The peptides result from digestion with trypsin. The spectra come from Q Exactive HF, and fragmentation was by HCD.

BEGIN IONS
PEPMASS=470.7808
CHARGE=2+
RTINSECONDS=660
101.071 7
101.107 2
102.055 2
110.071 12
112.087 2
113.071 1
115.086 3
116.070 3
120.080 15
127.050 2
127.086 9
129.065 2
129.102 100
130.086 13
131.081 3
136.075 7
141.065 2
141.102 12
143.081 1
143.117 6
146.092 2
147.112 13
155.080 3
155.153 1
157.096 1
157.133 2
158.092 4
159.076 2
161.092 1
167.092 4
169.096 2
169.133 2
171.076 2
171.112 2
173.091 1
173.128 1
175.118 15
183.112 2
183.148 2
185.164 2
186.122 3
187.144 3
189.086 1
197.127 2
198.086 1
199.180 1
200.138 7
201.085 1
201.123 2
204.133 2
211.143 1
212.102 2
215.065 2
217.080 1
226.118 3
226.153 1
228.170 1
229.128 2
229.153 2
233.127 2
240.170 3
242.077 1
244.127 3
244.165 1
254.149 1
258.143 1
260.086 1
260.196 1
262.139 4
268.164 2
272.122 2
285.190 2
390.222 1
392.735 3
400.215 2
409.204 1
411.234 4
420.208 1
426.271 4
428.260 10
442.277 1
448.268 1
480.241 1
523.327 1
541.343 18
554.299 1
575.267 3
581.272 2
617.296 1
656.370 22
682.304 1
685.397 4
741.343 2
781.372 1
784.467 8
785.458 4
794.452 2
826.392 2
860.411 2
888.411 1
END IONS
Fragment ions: [(101.107, "K immonium"), (112.087, "R-NH3 immonium"), (127.086, "int(PG-CO)"), (129.102, "a1"), (155.080, "int(PG)"), (157.096, "b1"), (158.092, "y1-NH3"), (175.118, "y1"), (183.148, "int(LP-CO)"), (211.143, "int(LP)"), (244.127, "int(KD)"), (254.149, "int(PGV)"), (268.164, "b2-NH3"), (285.190, "b2"), (392.735, "y7^2"), (400.215, "b3"), (411.234, "y4-NH3"), (428.260, "y4"), (541.343, "y5"), (656.370, "y6"), (784.467, "y7")]
Peptide call: [Carbamidomethyl]-VKDLPGVR
Probability: 90%
Could also be: none in contention
Elemental formula: C41H73N13O12
Intensity explained: 49%
Bonds covered: 5 of 7
Neutral mass: 939.547 Da
Order not shown by the fragments: P5-V7